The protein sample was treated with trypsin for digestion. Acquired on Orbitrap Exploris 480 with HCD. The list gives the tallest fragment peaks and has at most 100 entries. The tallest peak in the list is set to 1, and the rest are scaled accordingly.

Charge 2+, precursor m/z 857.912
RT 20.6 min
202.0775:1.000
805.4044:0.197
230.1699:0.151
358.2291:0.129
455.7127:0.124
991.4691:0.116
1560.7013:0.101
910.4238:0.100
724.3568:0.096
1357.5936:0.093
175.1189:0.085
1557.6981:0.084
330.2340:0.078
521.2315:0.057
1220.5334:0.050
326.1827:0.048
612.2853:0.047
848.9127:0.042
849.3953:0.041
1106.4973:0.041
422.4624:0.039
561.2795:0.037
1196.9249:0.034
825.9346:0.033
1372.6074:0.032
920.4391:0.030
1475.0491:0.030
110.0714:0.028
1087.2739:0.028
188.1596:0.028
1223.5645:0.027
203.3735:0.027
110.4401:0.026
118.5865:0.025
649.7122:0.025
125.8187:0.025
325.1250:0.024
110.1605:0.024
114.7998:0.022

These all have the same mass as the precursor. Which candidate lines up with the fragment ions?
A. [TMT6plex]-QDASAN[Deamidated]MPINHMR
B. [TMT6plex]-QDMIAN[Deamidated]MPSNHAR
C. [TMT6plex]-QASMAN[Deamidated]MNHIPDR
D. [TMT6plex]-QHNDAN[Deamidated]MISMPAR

[TMT6plex]-QHNDAN[Deamidated]MISMPAR, candidate D.

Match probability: 99%
Labelled peaks: 110.0714 H immonium, 175.1189 y1, 230.1699 cleaved tag, 326.1827 y3-NH3, 330.2340 a1, 358.2291 b1, 455.7127 b6^2, 521.2315 b7^2, 561.2795 y5, 612.2853 b9-H2O^2, 724.3568 b4, 805.4044 y7, 848.9127 parent-H2O^2, 849.3953 parent-NH3^2, 910.4238 b6, 920.4391 y8, 991.4691 y9, 1106.4973 y10, 1220.5334 y11, 1223.5645 b9-H2O, 1357.5936 y12, 1372.6074 b10